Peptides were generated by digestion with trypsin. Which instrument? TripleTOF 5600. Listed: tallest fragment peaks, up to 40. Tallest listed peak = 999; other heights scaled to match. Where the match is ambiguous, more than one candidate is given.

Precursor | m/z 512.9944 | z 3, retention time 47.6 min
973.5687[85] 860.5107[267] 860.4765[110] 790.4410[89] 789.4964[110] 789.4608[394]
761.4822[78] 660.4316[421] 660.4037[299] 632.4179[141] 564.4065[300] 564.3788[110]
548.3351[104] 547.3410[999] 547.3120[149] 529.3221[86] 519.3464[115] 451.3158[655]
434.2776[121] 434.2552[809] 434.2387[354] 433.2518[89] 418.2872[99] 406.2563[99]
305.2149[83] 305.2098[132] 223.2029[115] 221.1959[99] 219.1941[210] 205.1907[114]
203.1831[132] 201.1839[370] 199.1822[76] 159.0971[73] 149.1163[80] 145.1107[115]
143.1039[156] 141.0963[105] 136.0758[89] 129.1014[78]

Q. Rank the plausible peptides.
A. (+304.21)-ELIEALLK(+304.21) [99%]

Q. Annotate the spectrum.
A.
b2 547.34
b1 434.26
y1 451.32
b3 660.43
b4 789.46
y2 564.41
b5 860.51
a3 632.42
a2 519.35
a1 406.26
b2-H2O 529.32
b6 973.57
whole tag 305.21

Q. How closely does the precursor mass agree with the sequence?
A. m/z (calc) = 512.9989; error = -8.7 ppm.

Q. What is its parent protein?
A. RNA helicase (DHX9, A0ABI7WE28), residues 636 to 643 (not unique: other genes encoding it, 1).